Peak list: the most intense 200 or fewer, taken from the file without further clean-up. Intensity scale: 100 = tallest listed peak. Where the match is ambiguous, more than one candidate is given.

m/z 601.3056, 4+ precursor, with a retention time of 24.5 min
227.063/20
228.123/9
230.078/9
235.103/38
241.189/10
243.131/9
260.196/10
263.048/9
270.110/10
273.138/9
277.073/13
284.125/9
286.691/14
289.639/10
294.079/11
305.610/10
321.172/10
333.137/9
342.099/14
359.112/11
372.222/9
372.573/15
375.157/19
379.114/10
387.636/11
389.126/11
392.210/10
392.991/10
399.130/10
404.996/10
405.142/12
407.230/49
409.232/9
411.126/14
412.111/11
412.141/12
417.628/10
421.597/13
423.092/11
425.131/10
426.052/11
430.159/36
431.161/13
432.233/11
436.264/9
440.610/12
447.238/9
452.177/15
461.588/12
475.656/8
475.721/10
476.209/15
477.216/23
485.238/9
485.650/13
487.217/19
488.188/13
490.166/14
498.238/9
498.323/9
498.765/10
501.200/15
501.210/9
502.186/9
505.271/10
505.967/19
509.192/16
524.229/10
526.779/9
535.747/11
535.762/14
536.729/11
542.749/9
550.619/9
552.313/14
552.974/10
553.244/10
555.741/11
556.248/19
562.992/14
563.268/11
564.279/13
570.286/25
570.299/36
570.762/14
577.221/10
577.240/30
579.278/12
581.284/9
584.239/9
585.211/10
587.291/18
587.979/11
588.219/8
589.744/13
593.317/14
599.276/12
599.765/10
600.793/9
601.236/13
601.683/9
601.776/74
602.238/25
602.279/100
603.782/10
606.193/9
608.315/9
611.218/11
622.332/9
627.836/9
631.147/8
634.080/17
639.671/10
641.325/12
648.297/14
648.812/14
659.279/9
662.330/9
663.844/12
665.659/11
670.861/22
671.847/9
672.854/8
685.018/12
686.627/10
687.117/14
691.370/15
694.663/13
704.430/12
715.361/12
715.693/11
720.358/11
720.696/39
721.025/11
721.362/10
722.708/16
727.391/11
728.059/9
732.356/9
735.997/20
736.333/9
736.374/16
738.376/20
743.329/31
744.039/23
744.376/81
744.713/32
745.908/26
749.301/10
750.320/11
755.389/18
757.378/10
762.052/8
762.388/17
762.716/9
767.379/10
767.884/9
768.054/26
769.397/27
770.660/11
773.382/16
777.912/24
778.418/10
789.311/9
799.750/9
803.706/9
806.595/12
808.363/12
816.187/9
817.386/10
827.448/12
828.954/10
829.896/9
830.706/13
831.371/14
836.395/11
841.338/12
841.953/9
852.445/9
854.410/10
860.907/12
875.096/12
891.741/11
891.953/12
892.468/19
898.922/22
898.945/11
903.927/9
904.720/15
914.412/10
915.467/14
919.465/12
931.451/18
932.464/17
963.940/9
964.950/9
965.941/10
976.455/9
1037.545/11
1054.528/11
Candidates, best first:
  TAAENDFVTLKKDVDNAYM[Oxidation]IK (confidence 0.99)
Mods: oxidation on M19
Calculated mass: 2401.1835 Da
Explained intensity: 14%
Bond coverage: 14 of 20
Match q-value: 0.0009
Protein match: Keratin, type II cytoskeletal 2 epidermal (KRT2, P35908)
Precursor neutral mass: 2401.193 Da
Order taken from the database: T1-A2, E4-N5, D6-F7, V14-D15, I20-K21
Matched peaks:
- y2, 260.196
- y3, 407.230
- y4, 570.299
- y5, 641.325
- y5^2, 321.172
- y6, 755.389
- y8^2, 485.238
- y9^2, 542.749
- y11^2, 670.861
- y12^2, 727.391
- y13^2, 777.912
- y14^2, 827.448
- y18^3, 720.358
- y19^3, 744.039
- b5, 487.217
- b7, 749.301
- y11-17^2, 662.330
- y13-17^2, 769.397
- y15-17^2, 892.468
- b6-18, 584.239
- b6-17, 585.211
- b11-17^2, 587.291
- y13^2 iso1, 778.418

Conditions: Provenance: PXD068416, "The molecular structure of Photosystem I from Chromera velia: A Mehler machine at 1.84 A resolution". Organism of origin: Chromera velia. Sample conditions: extract: in-gel tryptic digest. Peptides were generated by digestion with trypsin. Data were collected on timsTOF SCP.